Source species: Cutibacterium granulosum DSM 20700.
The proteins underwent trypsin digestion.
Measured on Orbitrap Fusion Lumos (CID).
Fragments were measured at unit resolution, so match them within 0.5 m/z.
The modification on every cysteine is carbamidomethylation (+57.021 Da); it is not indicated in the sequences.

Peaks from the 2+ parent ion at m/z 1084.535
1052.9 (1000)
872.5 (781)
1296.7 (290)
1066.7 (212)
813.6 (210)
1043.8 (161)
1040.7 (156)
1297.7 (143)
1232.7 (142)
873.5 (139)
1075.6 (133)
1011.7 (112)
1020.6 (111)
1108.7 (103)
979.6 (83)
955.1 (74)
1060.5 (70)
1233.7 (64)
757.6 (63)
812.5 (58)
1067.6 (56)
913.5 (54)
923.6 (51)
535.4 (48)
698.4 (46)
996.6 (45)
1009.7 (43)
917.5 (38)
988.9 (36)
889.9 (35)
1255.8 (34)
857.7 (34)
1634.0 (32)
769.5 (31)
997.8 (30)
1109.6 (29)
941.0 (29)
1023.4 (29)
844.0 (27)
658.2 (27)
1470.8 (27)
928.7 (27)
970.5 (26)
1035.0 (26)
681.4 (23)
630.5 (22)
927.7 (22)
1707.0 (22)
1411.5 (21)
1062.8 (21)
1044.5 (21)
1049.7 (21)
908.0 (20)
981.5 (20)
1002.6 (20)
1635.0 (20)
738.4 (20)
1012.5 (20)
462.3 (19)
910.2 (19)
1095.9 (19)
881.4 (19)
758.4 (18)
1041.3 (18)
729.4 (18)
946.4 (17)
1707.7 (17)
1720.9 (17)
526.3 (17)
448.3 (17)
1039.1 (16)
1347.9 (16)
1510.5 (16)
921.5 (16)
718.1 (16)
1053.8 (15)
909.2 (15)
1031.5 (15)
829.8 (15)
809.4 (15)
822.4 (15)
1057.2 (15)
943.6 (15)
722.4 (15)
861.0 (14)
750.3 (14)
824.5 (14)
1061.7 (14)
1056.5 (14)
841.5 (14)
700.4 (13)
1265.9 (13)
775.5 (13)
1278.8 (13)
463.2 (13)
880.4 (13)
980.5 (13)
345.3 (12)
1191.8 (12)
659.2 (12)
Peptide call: AFSRPVVDHVM(+15.99)TNYSGMLK
Confidence in the match: 0.99
Modifications: oxidation on M11 | Monoisotopic mass: 2167.0554 Da | Intensity explained: 39%
Peak identities:
m/z 535.4: y_5
m/z 698.4: y_6
m/z 812.5: y_7
m/z 913.5: y_8
m/z 1060.5: y_9
m/z 1296.7: y_11
m/z 1707.0: y_15
m/z 757.6: b_7
m/z 872.5: b_8
m/z 1009.7: b_9
m/z 1108.7: b_10
m/z 1470.8: b_13
m/z 1634.0: b_14
m/z 1011.7: b_18²⁺
m/z 681.4: y_6-NH3
m/z 630.5: a_6
m/z 981.5: a_9
m/z 1075.6: prec-H2O²⁺
m/z 873.5: b_8 isotope
m/z 1061.7: y_9 isotope
m/z 1109.6: b_10 isotope
m/z 1297.7: y_11 isotope
m/z 1635.0: b_14 isotope